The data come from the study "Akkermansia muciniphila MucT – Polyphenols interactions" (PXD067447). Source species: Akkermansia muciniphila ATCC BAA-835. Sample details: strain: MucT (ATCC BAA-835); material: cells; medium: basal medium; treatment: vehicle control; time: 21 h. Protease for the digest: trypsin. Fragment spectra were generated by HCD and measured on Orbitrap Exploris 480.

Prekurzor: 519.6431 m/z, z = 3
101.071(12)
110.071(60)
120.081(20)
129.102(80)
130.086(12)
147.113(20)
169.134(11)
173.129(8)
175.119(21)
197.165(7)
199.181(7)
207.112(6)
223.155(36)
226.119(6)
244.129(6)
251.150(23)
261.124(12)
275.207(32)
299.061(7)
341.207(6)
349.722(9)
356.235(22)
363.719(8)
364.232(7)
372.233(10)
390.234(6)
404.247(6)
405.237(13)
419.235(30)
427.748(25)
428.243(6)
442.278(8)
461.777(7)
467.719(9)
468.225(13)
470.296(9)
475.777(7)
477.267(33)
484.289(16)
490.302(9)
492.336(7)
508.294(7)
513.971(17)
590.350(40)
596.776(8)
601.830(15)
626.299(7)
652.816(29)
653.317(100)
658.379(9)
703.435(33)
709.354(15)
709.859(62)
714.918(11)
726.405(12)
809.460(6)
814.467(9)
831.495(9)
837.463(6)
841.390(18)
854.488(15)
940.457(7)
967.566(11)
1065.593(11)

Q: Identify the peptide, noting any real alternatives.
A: KLLHSFQLLSDKK
ID confidence: high

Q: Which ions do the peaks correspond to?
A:
147.113 y1
275.207 y2
390.234 y3
477.267 y4
590.350 y5
703.435 y6
831.495 y7
1065.593 y9
601.830 y10²⁺
714.918 y12²⁺
363.719 b6²⁺
854.488 b7
427.748 b7²⁺
967.566 b8
484.289 b8²⁺
129.102 y1-H2O
130.086 y1-NH3
814.467 y7-NH3
169.134 b3-H2O²⁺
837.463 b7-NH3
419.235 b7-NH3²⁺
475.777 b8-NH3²⁺
513.971 precursor-NH3³⁺
223.155 internal LH-CO
244.129 internal DK
251.150 internal LH
364.232 internal LLH
101.071 Q immonium
110.071 H immonium
120.081 F immonium

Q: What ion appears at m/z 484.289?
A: m/z 484.289 is due to b8²⁺, that is, the first 8 residues (KLLHSFQL), charge 2+.

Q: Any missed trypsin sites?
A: Missed cleavage count: 2; located after K1 and K12.

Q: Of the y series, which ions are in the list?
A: y1, y2, y3, y4, y5, y6, y7, y9, y10 and y12.